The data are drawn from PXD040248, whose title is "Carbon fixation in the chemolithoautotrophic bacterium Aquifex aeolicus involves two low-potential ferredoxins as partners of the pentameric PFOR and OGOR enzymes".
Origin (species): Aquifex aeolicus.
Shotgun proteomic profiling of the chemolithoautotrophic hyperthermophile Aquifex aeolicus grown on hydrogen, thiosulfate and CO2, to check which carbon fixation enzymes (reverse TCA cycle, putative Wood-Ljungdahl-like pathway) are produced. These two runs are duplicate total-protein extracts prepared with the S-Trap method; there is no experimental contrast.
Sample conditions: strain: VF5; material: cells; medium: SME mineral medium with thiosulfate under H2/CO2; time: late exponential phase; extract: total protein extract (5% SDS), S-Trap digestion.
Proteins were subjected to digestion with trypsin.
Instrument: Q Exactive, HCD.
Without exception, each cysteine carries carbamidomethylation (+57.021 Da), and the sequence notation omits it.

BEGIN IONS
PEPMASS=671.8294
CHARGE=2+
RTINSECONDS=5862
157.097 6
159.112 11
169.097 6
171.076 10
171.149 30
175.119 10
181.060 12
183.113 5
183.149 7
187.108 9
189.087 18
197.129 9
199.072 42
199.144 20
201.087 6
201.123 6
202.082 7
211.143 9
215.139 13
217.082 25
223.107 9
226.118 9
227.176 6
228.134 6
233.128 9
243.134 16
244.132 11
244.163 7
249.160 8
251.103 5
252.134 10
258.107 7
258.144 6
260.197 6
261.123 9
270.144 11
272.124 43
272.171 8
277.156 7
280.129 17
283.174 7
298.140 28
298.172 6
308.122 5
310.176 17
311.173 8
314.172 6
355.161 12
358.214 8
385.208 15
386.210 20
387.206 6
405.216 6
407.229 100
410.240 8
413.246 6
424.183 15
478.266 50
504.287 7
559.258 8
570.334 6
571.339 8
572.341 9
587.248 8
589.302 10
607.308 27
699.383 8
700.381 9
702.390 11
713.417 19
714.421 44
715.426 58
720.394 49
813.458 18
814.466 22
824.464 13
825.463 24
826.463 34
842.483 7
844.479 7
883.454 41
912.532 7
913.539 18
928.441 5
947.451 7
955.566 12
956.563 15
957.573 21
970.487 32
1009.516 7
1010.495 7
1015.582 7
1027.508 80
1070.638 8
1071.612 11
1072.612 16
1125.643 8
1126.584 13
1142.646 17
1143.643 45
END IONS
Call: ESVGSYLEAPYK (0.99)
Chemical formula: C61H91N13O21
Mass error: -0.7 ppm
Share of listed intensity explained: 35%
Bond coverage: 9 of 11
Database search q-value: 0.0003
Precursor neutral mass: 1341.644 Da
Termini: one end was not made by the enzyme
Fragment ions:
y3: 407.229
y9: 1027.508
y4: 478.266
y6: 720.394
b2-H2O: 199.072
y7: 883.454
y8: 970.487
b3-H2O: 298.140
y5: 607.308
b2: 217.082
a2: 189.087
y2: 310.176
y10: 1126.584
b4-H2O: 355.161
y5-H2O: 589.302
int. LEA: 314.172
int. GSY: 308.122